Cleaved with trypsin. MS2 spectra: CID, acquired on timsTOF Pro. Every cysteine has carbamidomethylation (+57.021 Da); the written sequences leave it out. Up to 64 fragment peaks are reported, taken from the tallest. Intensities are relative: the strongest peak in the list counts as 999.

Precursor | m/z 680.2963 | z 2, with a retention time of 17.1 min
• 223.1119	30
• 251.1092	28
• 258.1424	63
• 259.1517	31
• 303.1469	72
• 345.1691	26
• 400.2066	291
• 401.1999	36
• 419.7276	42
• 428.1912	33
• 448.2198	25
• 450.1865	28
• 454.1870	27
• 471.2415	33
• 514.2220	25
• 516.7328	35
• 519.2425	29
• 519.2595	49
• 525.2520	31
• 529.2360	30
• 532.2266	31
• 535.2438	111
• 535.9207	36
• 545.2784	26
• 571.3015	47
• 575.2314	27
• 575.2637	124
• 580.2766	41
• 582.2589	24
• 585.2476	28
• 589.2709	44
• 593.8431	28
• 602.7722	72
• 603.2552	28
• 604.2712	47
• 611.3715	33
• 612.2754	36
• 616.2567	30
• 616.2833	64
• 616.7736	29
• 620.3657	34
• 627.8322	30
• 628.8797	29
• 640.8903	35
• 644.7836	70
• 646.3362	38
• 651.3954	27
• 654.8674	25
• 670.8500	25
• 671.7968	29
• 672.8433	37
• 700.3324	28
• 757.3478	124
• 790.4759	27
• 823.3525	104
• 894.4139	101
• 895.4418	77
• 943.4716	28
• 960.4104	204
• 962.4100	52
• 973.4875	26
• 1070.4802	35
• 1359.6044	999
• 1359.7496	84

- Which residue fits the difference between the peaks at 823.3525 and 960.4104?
  Subtraction gives 137.0579, which matches the residue mass of histidine (H) (137.0589).

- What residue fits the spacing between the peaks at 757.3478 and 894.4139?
  Subtraction gives 137.0661, which matches the residue mass of histidine (H) (137.0589).

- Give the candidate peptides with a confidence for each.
  AGYSSHGYHPFH, 99%

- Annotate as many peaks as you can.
  303.1469 (y2), 400.2066 (y3), 529.2360 (b10++), 575.2637 (a6), 585.2476 (b6-H2O), 602.7722 (b11++), 603.2552 (b6), 616.2833 (y10++), 644.7836 (y11++), 671.7968 (precursor-NH3++), 700.3324 (y5), 757.3478 (y6), 823.3525 (b8), 894.4139 (y7), 960.4104 (b9), 1359.6044 (precursor)

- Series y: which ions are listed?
  y2, y3, y5, y6, y7, y10 and y11.

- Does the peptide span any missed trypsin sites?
  There are none.

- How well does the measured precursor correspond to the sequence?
  Calculation gives m/z 680.2969, hence an error of -0.9 ppm.

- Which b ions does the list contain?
  b6, b8, b9, b10 and b11.